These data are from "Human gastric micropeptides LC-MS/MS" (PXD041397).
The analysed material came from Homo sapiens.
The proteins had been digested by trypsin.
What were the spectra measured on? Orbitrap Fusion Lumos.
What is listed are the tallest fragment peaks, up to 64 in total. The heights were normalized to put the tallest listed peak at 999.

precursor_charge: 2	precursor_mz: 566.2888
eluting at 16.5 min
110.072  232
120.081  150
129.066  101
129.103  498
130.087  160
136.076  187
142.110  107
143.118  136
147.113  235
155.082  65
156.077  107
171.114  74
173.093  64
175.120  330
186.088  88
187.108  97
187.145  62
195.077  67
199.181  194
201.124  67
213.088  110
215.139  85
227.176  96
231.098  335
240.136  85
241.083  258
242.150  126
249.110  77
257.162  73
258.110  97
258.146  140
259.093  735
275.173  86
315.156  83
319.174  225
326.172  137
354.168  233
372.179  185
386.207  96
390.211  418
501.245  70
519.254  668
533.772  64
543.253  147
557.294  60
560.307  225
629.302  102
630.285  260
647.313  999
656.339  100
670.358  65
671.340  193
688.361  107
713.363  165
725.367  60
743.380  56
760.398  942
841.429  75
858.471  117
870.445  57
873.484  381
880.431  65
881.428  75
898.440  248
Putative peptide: EEIQEIQSR
Confidence in the match: likely, 65%
Other possibilities: EEIQIEQSR, unlikely, 25%
Two adjacent residues could be the other way round.
Neutral mass: 1130.563 Da
Assignments for the first candidate: 175.12 -> y1, 231.10 -> a2, 241.08 -> b2-H2O, 259.09 -> b2, 354.17 -> b3-H2O, 372.18 -> b3, 390.21 -> y3, 760.40 -> y6, 873.48 -> y7